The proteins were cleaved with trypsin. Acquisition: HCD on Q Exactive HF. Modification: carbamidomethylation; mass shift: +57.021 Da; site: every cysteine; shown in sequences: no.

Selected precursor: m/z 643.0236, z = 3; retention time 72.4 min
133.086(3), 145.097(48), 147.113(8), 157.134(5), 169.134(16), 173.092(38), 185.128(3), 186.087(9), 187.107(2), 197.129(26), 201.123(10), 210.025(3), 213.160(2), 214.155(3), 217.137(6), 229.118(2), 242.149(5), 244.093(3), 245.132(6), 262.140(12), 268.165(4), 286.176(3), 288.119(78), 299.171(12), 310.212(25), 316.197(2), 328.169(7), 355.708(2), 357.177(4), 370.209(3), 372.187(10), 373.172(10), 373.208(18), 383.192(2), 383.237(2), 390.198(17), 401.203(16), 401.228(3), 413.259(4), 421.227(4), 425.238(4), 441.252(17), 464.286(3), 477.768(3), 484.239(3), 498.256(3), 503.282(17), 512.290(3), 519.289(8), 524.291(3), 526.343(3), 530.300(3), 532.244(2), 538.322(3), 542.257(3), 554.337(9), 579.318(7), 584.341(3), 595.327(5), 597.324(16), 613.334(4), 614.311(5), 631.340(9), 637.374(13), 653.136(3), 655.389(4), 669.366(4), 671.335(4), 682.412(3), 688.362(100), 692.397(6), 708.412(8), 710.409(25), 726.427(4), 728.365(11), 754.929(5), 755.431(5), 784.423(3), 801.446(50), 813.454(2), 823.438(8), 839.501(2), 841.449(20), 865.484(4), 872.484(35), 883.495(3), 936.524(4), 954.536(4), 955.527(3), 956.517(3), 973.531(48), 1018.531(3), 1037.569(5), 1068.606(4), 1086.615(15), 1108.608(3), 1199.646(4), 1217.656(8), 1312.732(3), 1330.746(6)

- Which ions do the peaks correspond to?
  147.113 y1
262.140 y2
390.198 y3
503.282 y4
631.340 y5
688.362 y6
801.446 y7
401.228 y7^2+
872.484 y8
973.531 y9
1086.615 y10
1217.656 y11
1330.746 y12
173.092 b2
288.119 b3
401.203 b4
498.256 b5
597.324 b6
710.409 b7
841.449 b8
954.536 b9
372.187 y3-18
373.172 y3-17
613.334 y5-18
614.311 y5-17
671.335 y6-17
784.423 y7-17
955.527 y9-18
1068.606 y10-18
1199.646 y11-18
1312.732 y12-18
754.929 y14-18^2+
383.192 b4-18
579.318 b6-18
692.397 b7-18
823.438 b8-18
936.524 b9-18
1037.569 b10-18
1108.608 b11-18
145.097 a2
373.208 a4
682.412 a7
813.454 a8
157.134 AL-28 internal
169.134 PV-28 internal
185.128 AL internal
186.087 GQ internal
197.129 PV internal
201.123 DI-28 internal
213.160 VL internal
214.155 QI-28 internal
217.137 LM-28 internal
229.118 DI internal
242.149 QI internal
244.093 QD internal
245.132 LM internal
268.165 LTA-18 internal
286.176 LTA internal
299.171 LGQ internal
310.212 IPV internal
357.177 IQD internal
370.209 QIQ internal
425.238 DIPV internal
441.252 PVLM internal
554.337 PVLML internal
655.389 PVLMLT internal
755.431 y14-18^2+ 13C

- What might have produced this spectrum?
  TADIPVLMLTALGQIQDK (firm, 99%)